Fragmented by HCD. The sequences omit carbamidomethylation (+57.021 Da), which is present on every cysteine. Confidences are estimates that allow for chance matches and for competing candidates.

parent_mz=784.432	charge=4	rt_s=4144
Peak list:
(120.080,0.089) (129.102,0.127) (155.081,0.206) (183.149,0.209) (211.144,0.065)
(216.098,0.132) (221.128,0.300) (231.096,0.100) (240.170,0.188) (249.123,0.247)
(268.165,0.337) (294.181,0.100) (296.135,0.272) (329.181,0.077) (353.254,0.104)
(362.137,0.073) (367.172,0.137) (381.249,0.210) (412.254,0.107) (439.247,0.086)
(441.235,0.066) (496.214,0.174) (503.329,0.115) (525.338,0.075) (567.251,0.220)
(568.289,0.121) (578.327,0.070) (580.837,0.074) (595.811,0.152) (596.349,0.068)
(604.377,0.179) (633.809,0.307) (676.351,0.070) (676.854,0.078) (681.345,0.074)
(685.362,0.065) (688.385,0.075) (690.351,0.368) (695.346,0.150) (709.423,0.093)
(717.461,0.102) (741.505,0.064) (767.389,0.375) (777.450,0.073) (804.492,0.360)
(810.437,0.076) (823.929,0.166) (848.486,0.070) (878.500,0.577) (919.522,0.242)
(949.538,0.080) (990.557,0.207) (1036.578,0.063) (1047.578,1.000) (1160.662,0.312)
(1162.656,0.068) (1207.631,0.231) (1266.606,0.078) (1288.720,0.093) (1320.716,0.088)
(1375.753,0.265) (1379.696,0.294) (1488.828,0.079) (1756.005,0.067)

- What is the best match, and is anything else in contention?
  TGHAEAKPITEMLPGILSQLGADSLTSLRK
Assignment confidence: 99%
Other candidates: nothing close

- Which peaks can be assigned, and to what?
  y1-H2O = 129.10 | int(PG) = 155.08 | int(PI-CO) = 183.15 | int(PI) = 211.14 | int(SQ) = 216.10 | int(TE) = 231.10 | int(LPG) = 268.17 | y5-NH3++ = 294.18 | b3 = 296.14 | int(EAK) = 329.18 | int(TEM) = 362.14 | b4 = 367.17 | int(LPGI) = 381.25 | int(PITE) = 441.24 | b5 = 496.21 | y4 = 503.33 | b6 = 567.25 | b11++ = 568.29 | y11++ = 580.84 | y5 = 604.38 | b12++ = 633.81 | b13-H2O++ = 681.35 | int(PITEML) = 685.36 | y13++ = 688.39 | b13++ = 690.35 | b7 = 695.35 | y6 = 717.46 | b15++ = 767.39 | y7 = 804.49 | b16++ = 823.93 | y17++ = 878.50 | y8 = 919.52 | y9 = 990.56 | y10 = 1047.58 | y11 = 1160.66 | b12 = 1266.61 | y12 = 1288.72 | y13 = 1375.75 | b13 = 1379.70 | y14 = 1488.83 | y17 = 1756.01

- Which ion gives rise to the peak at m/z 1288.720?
  The peak at m/z 1288.720 is the ion y12, which here means the last 12 residues (QLGADSLTSLRK), charge 1+.